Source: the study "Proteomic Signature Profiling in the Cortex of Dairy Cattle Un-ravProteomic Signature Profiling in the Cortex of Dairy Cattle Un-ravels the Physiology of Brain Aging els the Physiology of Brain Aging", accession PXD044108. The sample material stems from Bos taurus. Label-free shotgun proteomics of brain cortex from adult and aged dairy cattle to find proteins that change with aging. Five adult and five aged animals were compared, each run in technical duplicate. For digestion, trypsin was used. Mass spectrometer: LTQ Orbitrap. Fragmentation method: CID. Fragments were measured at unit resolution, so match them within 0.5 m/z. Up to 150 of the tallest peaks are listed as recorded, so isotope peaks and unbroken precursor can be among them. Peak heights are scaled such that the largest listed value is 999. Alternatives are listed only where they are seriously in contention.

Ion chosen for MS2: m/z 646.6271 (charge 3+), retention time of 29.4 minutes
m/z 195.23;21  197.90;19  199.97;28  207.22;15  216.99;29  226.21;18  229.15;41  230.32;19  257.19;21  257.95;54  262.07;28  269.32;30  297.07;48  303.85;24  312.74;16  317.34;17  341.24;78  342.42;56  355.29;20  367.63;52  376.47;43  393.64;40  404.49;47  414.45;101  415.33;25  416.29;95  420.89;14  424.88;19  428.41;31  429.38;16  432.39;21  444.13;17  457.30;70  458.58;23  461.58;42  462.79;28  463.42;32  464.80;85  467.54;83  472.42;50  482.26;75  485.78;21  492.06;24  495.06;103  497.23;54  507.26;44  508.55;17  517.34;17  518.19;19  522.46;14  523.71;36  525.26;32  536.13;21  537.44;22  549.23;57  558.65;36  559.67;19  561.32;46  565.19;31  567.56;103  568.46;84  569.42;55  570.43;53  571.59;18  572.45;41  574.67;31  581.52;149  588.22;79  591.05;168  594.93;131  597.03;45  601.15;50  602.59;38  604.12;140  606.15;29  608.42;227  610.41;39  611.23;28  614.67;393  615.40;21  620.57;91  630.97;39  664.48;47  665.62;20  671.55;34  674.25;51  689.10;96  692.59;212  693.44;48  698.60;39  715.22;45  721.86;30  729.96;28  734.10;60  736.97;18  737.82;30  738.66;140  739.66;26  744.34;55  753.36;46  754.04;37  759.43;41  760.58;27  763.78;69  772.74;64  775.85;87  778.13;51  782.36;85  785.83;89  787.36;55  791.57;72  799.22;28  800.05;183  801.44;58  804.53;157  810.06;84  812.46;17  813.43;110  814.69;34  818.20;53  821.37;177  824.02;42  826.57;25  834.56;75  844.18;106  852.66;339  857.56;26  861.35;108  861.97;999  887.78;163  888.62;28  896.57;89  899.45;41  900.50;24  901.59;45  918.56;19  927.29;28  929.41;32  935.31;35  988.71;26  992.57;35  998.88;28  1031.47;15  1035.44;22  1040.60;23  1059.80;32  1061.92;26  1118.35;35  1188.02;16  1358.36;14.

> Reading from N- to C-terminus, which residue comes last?
That is lysine (K).

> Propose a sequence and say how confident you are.
SESEGKDAPSEETQSTQK (confidence 99%)

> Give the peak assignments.
- y4, 463.42
- b10^2+, 495.06
- b12-18^2+, 614.67
- y6, 692.59
- y6 13C, 693.44
- b14^2+, 738.66
- b8 or y7-17, 804.53
- y7, 821.37
- y16-18^2+, 852.66
- y16^2+, 861.35
- b17^2+, 896.57
- b9, 901.59

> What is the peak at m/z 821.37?
The ion y7 gives the peak at m/z 821.37; it corresponds to the last 7 residues (ETQSTQK), charge 1+.

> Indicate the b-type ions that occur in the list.
b9, b10, b14 and b17.

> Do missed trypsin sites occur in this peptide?
1: after K6.

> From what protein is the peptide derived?
Ankyrin 2 (ANK2, A0AAA9T728), residues 1722 to 1739.